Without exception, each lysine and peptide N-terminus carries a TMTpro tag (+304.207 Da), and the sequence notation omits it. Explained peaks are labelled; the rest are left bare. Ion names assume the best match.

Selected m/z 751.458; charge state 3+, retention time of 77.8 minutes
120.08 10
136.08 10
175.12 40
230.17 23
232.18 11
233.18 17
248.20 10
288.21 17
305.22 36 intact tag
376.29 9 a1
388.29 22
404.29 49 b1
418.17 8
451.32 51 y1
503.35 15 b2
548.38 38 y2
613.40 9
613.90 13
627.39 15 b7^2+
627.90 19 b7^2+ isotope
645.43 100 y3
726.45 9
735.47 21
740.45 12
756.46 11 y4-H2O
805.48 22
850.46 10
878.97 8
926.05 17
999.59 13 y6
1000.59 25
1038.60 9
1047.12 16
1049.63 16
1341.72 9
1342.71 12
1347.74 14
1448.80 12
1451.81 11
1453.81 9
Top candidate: VVGSSSKPQEPPK (prob. 99%)
PTMs: only the fixed ones
Chemical formula: C82[13C]21H173N19[15N]6O29
Share of listed intensity explained: 46%
From protein: DNA repair protein XRCC1 (Xrcc1, Q60596)
Organism: Mus musculus
Residues whose order the peaks leave open: G3-K7, P8-E10

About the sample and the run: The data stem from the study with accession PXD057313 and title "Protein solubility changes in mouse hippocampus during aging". Organism of origin: Mus musculus. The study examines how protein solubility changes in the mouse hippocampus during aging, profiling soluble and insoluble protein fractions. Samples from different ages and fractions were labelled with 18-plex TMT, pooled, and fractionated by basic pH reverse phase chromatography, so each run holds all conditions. The sample: run type: fraction series; material: hippocampus; fraction: 8. Proteolytic enzyme: trypsin. Spectra were recorded on Orbitrap Exploris 480 using HCD fragmentation.